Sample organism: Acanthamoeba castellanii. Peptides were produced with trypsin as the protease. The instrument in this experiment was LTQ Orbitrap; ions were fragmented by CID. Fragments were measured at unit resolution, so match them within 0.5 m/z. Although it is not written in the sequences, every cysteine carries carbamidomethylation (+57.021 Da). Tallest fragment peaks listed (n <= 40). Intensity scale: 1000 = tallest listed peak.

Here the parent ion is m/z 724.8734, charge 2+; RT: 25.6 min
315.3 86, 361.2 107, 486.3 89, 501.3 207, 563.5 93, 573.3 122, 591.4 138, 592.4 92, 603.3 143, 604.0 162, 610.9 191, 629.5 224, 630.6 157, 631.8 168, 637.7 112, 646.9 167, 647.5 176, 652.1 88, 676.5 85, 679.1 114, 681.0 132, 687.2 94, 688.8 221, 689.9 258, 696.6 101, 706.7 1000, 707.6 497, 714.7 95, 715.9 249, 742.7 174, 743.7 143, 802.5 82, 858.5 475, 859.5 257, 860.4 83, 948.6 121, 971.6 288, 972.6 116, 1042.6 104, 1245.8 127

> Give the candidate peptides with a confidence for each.
- GVSYAIGGDKPAEGK, 99%

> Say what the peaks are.
y10 2+ at 486.3, y5 at 501.3, b6-H2O at 573.3, b6 at 591.4, y12 2+ at 603.3, y6 at 629.5, y13 2+ at 646.9, b14 2+ at 652.1, y14 2+ at 696.6, parent-H2O 2+ at 715.9, b9-H2O at 802.5, y9 at 858.5, y9 13C at 859.5, b10 at 948.6, y10 at 971.6, y10 13C at 972.6, y11 at 1042.6

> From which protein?
Phospholipase (ACA1_280270, L8H655), residues 152 to 166.

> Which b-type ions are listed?
b6, b10 and b14.

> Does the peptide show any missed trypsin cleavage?
Count: 0.

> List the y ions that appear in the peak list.
y5, y6, y9, y10, y11, y12, y13 and y14.